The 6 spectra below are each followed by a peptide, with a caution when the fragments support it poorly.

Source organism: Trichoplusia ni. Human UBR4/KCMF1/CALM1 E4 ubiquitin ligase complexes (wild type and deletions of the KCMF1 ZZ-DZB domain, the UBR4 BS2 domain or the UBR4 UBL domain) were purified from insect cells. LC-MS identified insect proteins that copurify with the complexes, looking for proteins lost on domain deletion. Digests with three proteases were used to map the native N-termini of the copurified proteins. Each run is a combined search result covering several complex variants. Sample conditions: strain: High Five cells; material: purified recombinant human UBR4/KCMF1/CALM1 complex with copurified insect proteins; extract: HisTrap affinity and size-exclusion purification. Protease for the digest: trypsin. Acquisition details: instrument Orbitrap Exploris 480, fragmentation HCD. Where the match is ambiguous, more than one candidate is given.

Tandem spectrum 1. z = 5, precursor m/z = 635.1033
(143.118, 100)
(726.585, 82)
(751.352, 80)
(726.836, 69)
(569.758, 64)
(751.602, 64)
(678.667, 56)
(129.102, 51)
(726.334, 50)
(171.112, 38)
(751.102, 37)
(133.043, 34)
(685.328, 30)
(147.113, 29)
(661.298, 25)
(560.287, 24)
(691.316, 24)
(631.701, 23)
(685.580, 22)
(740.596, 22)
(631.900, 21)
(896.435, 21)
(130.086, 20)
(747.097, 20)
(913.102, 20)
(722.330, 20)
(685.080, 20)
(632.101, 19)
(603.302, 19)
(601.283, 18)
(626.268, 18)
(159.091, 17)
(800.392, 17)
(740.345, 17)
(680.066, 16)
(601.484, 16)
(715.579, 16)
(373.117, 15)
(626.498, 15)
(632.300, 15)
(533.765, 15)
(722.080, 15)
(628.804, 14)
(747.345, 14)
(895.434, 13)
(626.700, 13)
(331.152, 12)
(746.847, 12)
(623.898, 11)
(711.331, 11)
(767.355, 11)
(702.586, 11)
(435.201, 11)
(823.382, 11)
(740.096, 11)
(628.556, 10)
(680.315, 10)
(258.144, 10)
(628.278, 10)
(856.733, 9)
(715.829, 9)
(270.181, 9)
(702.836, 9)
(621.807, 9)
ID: unassigned
Observed mass: 3170.480 Da

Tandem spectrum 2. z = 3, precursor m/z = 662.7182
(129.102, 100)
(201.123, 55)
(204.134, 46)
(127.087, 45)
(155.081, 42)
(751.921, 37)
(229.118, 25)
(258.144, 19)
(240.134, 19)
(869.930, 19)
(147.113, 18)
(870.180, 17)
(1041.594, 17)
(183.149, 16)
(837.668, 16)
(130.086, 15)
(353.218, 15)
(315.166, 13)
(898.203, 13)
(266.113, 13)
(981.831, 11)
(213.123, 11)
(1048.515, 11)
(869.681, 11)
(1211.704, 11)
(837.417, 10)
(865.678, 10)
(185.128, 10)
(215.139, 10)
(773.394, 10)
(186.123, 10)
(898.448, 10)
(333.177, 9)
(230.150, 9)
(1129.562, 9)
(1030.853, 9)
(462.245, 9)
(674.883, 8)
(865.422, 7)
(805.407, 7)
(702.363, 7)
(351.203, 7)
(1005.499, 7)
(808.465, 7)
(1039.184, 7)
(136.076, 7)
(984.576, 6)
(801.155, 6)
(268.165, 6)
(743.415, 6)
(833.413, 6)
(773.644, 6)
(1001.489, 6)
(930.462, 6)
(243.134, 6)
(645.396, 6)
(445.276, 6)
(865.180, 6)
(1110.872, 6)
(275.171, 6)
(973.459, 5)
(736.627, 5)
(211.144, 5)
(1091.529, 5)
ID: [Carbamidomethyl]-VTLIPGHGIGPEITVAVQK
Reliability: 65%
Observed mass: 1985.133 Da
Peak identities:
147.11,y1 +K
275.17,y2 +Q
445.28,y4 +AV
645.40,y6 +TV
984.58,y9 +PEI
1041.59,y10 +G
1211.70,y12 +GI
674.88,y13++ +H
751.92,y15++ +PG
808.47,y16++ +I
258.14,b2 +[Carbamidomethyl]-VT
130.09,y1-NH3
743.42,y15-NH3++
240.13,b2-H2O
353.22,b3-H2O
129.10,a1
230.15,a2
268.17,IPG internal
462.25,PGHGI internal

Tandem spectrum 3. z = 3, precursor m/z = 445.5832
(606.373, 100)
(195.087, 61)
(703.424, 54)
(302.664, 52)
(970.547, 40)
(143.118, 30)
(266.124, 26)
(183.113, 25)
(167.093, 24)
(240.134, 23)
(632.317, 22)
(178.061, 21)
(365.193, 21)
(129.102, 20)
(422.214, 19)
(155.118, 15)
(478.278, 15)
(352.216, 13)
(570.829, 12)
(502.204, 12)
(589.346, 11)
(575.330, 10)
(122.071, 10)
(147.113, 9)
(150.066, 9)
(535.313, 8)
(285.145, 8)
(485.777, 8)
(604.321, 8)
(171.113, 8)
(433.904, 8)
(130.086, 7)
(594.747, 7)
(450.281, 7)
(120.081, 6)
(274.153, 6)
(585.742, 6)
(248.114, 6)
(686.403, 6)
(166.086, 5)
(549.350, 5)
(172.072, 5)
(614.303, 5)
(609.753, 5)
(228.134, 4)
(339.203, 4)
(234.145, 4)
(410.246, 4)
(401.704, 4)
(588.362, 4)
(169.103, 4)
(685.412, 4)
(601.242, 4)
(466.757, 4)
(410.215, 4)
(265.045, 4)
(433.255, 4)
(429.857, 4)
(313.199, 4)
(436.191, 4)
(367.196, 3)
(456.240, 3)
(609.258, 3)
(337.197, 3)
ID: GHAVGD[Dehydrated]IPGVRFK
Reliability: 90%
Monoisotopic mass: 1333.7255 Da; Explained intensity: 65%; Observed mass: 1333.728 Da; Order not shown by the fragments: G1-H2, D6-I7, R11-F12
Peak identities:
147.11,y1 +K
450.28,y3 +RF
549.35,y4 +V
606.37,y5 +G
703.42,y6 +P
352.22,y6++
970.55,y9 +GD[Dehydrated]I
485.78,y9++
535.31,y10++ +V
570.83,y11++ +A
195.09,b2 +GH
266.12,b3 +A
365.19,b4 +V
422.21,b5 +G
632.32,b7 +D[Dehydrated]I
129.10,y1-H2O
130.09,y1-NH3
433.26,y3-NH3
589.35,y5-NH3
686.40,y6-NH3
248.11,b3-H2O
614.30,b7-H2O
167.09,a2
337.20,a4
604.32,a7
143.12,AV-CO internal
171.11,AV internal
228.13,AVG internal
313.20,GVR internal
367.20,VGD[Dehydrated]I internal
120.08,F immonium

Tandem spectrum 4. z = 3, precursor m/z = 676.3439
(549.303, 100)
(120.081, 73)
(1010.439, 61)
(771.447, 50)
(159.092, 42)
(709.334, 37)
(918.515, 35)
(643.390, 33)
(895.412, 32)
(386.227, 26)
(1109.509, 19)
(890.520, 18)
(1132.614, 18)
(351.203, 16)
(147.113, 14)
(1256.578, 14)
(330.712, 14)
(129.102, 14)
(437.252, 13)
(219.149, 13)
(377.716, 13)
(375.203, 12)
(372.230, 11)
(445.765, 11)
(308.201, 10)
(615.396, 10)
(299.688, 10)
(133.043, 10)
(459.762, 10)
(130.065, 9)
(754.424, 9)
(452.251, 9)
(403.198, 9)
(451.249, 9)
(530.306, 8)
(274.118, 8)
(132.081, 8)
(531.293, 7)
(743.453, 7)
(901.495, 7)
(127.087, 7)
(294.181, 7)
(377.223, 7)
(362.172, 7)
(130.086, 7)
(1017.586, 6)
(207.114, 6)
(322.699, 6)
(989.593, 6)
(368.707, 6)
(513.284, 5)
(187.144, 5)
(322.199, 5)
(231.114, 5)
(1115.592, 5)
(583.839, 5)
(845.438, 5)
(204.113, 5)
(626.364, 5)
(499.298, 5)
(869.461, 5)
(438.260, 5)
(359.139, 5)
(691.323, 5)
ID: [Carbamyl]-TKRTIQFVDWC[Carbamidomethyl]PTGFK
Reliability: 70%
Other candidates: TK[Carbamyl]RTIQFVDWC[Carbamidomethyl]PTGFK [15%]
The doubt is over which residue is modified.
Observed mass: 2026.010 Da
Peak identities, assuming the first:
147.11,y1 +K
294.18,y2 +F
351.20,y3 +G
452.25,y4 +T
549.30,y5 +P
709.33,y6 +C[Carbamidomethyl]
895.41,y7 +W
1010.44,y8 +D
1109.51,y9 +V
1256.58,y10 +F
530.31,b4
643.39,b5 +I
322.20,b5++
771.45,b6 +Q
386.23,b6++
918.52,b7 +F
459.76,b7++
1017.59,b8 +V
1132.61,b9 +D
129.10,y1-H2O
130.09,y1-NH3
531.29,y5-H2O
691.32,y6-H2O
626.36,b5-NH3
754.42,b6-NH3
377.22,b6-H2O++
377.72,b6-NH3++
901.50,b7-NH3
451.25,b7-NH3++
1115.59,b9-NH3
615.40,a5
743.45,a6
890.52,a7
989.59,a8
359.14,C[Carbamidomethyl]PT internal
362.17,FVD internal
375.20,QFV internal
403.20,PTGF internal
499.30,RTIQ internal
120.08,F immonium
133.04,C(cam) immonium
159.09,W immonium

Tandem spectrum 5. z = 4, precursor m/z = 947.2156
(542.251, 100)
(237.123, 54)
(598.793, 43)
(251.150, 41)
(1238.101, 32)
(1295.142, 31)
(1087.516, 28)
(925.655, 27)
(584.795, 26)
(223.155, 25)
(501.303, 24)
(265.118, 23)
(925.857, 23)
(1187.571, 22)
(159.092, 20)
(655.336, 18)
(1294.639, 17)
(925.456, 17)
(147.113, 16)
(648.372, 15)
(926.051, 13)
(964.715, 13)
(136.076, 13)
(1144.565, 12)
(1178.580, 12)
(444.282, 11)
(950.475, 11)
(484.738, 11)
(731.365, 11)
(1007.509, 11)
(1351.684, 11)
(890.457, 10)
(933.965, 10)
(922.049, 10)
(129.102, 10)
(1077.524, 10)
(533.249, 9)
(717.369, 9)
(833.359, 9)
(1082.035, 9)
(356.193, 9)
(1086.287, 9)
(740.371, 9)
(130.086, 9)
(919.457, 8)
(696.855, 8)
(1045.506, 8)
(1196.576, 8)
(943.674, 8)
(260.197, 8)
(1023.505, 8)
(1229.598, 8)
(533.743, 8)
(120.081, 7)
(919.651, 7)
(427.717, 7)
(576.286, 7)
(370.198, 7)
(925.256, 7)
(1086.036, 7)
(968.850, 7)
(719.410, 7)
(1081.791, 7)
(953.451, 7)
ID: HLHTLDHNDIITSLC[Carbamidomethyl]FSPNRYWLC[Carbamidomethyl]AAFGPSIK picked at isotope +2
Reliability: 99%
Monoisotopic mass: 3782.8450 Da; Explained intensity: 65%; Observed mass: 3784.833 Da (M+2 peak); Order not shown by the fragments: H1-L2, H3-D6, S13-L14, P18-L23, C24-A25, P29-S30
Peak identities:
147.11,y1 +K
260.20,y2 +I
444.28,y4 +PS
501.30,y5 +G
648.37,y6 +F
719.41,y7 +A
950.48,y9 +C[Carbamidomethyl]A
890.46,y15++
933.97,y16++ +S
1007.51,y17++ +F
1087.52,y18++ +C[Carbamidomethyl]
1187.57,y20++ +SL
1238.10,y21++ +T
1294.64,y22++ +I
1178.58,y30+++
251.15,b2 +HL
717.37,b6
427.72,b7++ +H
484.74,b8++ +N
542.25,b9++ +D
1196.58,b10 +I
598.79,b10++
655.34,b11++ +I
129.10,y1-H2O
130.09,y1-NH3
925.46,y16-NH3++
1229.60,y21-NH3++
370.20,b3-H2O
533.25,b9-H2O++
533.74,b9-NH3++
696.86,b12-H2O++
740.37,b13-H2O++
223.16,a2
120.08,F immonium
136.08,Y immonium
159.09,W immonium
1295.14,y22++ iso1

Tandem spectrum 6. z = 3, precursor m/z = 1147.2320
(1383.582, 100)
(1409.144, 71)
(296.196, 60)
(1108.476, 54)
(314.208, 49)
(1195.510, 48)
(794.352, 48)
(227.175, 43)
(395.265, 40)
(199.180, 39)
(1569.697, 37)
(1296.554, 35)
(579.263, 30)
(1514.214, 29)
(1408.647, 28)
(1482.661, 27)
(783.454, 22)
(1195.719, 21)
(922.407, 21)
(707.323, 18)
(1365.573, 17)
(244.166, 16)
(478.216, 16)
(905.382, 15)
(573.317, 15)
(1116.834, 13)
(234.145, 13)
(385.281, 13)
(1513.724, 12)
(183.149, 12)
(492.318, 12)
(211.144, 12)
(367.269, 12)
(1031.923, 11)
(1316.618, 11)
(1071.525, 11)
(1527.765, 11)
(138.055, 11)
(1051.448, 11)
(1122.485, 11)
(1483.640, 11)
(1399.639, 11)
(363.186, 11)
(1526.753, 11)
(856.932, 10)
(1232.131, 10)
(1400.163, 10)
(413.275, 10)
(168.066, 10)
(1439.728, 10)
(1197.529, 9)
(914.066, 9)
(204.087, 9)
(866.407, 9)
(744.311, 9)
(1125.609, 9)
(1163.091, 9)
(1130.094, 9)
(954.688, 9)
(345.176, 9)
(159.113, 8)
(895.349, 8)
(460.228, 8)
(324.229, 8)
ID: LLSVPLPPHQLPASSSSSASVSTSGEQSQTDESK picked at isotope +1
Reliability: 99%
Monoisotopic mass: 3437.6798 Da; Explained intensity: 77%; Observed mass: 3438.674 Da (M+1 peak); Order not shown by the fragments: P5-L6, P7-L11, P12-A19, S33-K34
Peak identities:
234.15,y2 +SK
363.19,y3 +E
478.22,y4 +D
579.26,y5 +T
707.32,y6 +Q
794.35,y7 +S
922.41,y8 +Q
1051.45,y9 +E
1108.48,y10 +G
1195.51,y11 +S
1296.55,y12 +T
1383.58,y13 +S
1482.66,y14 +V
1569.70,y15 +S
1122.49,y23++
1408.65,y28++
1513.72,y30++ +PL
227.18,b2 +LL
314.21,b3 +S
413.28,b4 +V
1195.72,b11
345.18,y3-H2O
905.38,y8-NH3
1365.57,y13-H2O
1399.64,y28-H2O++
296.20,b3-H2O
395.27,b4-H2O
492.32,b5-H2O
199.18,a2
385.28,a4
183.15,PL-CO internal
211.14,PL internal
460.23,PPHQ internal
573.32,PPHQL internal
1409.14,y28++ iso1
1514.21,y30++ iso1